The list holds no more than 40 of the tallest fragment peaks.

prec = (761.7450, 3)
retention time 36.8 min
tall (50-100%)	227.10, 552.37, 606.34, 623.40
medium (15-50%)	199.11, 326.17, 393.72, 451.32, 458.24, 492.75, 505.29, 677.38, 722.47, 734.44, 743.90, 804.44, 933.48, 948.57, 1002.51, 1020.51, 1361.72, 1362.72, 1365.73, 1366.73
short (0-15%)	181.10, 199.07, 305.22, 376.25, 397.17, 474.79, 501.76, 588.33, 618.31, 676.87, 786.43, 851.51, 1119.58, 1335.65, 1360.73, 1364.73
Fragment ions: 451.32 (y1) | 552.37 (y2) | 623.40 (y3) | 722.47 (y4) | 851.51 (y5) | 948.57 (y6) | 474.79 (y6^2) | 376.25 (b1) | 505.29 (b2) | 606.34 (b3) | 804.44 (b5) | 933.48 (b6) | 1020.51 (b7) | 1119.58 (b8) | 1335.65 (b10) | 588.33 (b3-18) | 786.43 (b5-18) | 1002.51 (b7-18) | 181.10 (internal TP-18) | 199.11 (internal TP) | 227.10 (internal EP) | 326.17 (internal PEV) | 305.22 (whole tag)
Proposed peptides:
* (+304.21)-AETPTESVSEPEVATK(+304.21) (99%)
Mods: a TMTpro tag on the N-terminus and a TMTpro tag on K16; Explained intensity: 69%; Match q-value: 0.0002

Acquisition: Organism: Homo sapiens. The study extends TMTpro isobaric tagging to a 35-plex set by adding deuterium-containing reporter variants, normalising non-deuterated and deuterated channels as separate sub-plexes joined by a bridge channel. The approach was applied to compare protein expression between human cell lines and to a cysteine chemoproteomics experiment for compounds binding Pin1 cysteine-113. Sample conditions: material: cells. enzyme=trypsin. Fragmentation type: HCD.